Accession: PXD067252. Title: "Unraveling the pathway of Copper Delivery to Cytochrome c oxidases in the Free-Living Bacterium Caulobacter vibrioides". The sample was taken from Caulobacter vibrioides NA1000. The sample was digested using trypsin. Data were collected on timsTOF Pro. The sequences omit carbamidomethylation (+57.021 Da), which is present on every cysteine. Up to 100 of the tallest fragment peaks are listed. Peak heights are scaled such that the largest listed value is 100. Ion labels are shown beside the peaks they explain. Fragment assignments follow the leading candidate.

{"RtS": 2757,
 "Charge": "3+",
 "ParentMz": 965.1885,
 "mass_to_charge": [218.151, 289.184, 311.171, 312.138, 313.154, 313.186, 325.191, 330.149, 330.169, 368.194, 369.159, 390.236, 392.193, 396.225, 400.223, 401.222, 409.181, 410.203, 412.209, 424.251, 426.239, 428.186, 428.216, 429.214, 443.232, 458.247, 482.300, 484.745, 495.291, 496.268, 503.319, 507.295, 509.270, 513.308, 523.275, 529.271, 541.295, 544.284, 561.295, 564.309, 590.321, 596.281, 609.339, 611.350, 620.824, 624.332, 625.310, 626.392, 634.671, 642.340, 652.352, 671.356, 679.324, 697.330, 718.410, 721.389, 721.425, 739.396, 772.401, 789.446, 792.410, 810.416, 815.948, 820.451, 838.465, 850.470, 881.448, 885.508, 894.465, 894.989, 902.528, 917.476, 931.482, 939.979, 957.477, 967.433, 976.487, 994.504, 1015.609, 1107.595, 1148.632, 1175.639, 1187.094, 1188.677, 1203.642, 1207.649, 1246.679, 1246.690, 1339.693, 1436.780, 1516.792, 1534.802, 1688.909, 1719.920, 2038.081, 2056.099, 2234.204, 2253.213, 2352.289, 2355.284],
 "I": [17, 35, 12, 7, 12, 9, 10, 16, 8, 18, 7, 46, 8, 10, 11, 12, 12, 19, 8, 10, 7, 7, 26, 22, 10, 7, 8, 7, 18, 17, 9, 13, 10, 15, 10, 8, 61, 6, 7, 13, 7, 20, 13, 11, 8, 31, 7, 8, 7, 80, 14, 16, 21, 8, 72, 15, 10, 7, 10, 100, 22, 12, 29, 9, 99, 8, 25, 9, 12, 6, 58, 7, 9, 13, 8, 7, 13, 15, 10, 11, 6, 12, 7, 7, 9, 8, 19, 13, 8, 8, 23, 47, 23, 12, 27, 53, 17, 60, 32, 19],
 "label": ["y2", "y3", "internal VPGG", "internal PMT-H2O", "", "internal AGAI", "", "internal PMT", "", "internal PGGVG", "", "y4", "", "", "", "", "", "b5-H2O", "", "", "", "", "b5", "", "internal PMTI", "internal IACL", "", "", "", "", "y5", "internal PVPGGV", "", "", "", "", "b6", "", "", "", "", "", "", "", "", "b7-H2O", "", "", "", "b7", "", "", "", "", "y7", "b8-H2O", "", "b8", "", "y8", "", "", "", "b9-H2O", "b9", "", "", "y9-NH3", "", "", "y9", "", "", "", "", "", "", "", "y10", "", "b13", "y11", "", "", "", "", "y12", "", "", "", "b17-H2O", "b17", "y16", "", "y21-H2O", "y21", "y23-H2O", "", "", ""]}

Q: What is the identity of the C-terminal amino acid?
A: It is lysine (K).

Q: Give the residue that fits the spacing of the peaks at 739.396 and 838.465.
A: Observed 99.069, residue mass 99.068, matched to valine (V).

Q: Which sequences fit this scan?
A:
1. EVAGAITPVPGGVGPMTIACLLANTLTAAK - secure, 99%

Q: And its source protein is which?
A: Bifunctional protein FolD (folD, B8H4A3), residues 262 to 291.